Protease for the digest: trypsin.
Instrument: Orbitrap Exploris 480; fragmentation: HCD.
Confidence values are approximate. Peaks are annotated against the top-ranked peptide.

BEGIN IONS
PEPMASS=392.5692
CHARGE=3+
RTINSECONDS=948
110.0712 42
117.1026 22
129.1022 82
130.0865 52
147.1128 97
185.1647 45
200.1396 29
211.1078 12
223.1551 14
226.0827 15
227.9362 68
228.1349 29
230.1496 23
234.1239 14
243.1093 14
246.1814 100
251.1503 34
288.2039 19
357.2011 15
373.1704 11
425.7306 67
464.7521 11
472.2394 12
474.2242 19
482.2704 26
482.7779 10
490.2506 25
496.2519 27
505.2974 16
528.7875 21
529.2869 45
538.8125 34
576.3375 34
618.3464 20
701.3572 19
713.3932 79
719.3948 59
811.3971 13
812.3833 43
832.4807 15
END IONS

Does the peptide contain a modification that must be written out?
No.

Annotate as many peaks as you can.
y1 at 147.1128 | y2 at 246.1814 | y5 at 505.2974 | y6 at 576.3375 | y7 at 713.3932 | y7^2 at 357.2011 | y8^2 at 425.7306 | y9^2 at 482.2704 | y10^2 at 538.8125 | y1-H2O at 129.1022 | y1-NH3 at 130.0865 | a2 at 185.1647 | internal LH-CO at 223.1551 | internal LH at 251.1503 | immonium H at 110.0712

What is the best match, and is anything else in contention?
1. VLLHHAASTVK, probability 99%

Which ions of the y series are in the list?
y1, y2, y5, y6, y7, y8, y9 and y10.

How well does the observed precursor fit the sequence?
The mass error is +3.0 ppm, as the calculated m/z is 392.5680.

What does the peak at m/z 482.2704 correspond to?
m/z 482.2704 is identified as y9^2, representing the last 9 residues (LHHAASTVK), charge 2+.